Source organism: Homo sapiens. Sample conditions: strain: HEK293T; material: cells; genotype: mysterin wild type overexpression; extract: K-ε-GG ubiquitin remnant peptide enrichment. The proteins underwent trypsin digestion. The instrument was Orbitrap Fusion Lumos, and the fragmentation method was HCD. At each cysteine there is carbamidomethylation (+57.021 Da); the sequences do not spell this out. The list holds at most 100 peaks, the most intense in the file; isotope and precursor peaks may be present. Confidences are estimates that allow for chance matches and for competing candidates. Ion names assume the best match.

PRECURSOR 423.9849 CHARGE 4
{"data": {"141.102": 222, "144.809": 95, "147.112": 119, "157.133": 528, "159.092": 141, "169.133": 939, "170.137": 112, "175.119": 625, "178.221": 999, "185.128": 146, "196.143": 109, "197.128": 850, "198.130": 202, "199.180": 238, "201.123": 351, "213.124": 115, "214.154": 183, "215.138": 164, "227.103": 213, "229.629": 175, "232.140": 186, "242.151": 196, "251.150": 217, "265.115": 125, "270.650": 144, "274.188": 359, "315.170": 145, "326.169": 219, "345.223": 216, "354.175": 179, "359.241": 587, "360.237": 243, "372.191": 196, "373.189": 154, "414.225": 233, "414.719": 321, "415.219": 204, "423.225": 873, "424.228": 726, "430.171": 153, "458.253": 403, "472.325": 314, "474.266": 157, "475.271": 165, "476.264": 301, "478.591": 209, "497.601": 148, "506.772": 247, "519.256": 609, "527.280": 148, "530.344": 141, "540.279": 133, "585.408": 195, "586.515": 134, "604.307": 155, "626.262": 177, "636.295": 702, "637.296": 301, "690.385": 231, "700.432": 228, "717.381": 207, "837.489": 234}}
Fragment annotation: 175.119 y1+ +R | 359.241 y3+ +LA | 472.325 y4+ +L | 585.408 y5+ +L | 700.432 y6+ +D | 837.489 y7+ +H | 690.385 y10++ +YHK(+114.04) | 185.128 b2+ +AL | 157.133 a2+ | 430.171 int EYH
First choice: ALEYHK(+114.04)HDLLLAR
Chance of being right: 99%
Mods: a diglycine remnant of ubiquitin on K6; Formula: C76H121N23O21; Intensity explained: 18%; Backbone bonds with an ion: 8 of 12; Protein: G-protein-signaling modulator 1 (GPSM1, Q86YR5)